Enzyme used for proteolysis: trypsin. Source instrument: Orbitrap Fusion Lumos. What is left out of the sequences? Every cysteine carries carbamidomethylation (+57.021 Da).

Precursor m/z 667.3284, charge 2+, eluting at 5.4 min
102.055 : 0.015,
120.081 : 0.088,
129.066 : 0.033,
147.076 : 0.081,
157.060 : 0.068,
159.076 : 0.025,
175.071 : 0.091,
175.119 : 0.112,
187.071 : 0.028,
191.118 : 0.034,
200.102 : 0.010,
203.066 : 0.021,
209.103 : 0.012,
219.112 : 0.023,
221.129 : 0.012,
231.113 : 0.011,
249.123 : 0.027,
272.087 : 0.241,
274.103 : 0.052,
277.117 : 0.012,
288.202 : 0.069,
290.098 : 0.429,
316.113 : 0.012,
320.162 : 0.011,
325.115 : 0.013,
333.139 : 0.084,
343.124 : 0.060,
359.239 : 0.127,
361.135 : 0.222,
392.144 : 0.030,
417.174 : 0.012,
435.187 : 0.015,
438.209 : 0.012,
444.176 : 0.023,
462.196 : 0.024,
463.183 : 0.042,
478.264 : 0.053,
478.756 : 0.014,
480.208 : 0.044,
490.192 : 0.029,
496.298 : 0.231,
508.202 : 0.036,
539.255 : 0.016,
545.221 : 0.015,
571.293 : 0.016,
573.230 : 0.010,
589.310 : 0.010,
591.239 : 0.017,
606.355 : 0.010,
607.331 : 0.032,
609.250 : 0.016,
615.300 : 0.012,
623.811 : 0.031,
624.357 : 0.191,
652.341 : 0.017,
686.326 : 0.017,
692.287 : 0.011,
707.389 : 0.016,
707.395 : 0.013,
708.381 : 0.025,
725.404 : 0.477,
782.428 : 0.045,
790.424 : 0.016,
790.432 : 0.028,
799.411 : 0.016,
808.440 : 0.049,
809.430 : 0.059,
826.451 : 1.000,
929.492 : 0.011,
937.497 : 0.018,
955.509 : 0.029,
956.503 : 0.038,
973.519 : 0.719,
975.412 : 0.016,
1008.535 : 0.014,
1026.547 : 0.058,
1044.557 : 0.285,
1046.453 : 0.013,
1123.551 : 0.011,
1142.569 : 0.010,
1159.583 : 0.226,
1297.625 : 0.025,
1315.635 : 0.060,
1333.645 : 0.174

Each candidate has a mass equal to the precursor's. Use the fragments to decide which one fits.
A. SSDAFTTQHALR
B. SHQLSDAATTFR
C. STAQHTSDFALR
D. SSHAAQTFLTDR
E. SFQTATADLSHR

The answer is SSDAFTTQHALR, option A.

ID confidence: 0.99
Matched peaks: y7 (826.451), y8 (973.519), y6 (725.404), b3 (290.098), y9 (1044.557), b3-H2O (272.087), y4 (496.298), y10 (1159.583), b4 (361.135), y5 (624.357), parent (1333.645), y3 (359.239), y1 (175.119), b2 (175.071), Imm-F (120.081), a4 (333.139), a2 (147.076), y2 (288.202), b2-H2O (157.060), b4-H2O (343.124), y7-NH3 (809.430), y9-H2O (1026.547), SDA internal (274.103), y7-H2O (808.440), a5 (480.208), b5 (508.202), AF-CO internal (191.118), y5-NH3 (607.331), y11(2+) (623.811), b5-H2O (490.192), y8-H2O (955.509), DA internal (187.071), FT internal (249.123), y6-NH3 (708.381), DA-CO internal (159.076), AF internal (219.112), SD internal (203.066), b6-H2O (591.239), b9 (975.412), y10-H2O(2+) (571.293), b6 (609.250), DAFT internal (435.187), b10 (1046.453), y6-H2O (707.395), y11-NH3(2+) (615.300), TQHA internal (438.209), FT-CO internal (221.129), HA internal (209.103), AFT internal (320.162), FT-H2O internal (231.113), b7-H2O (692.287)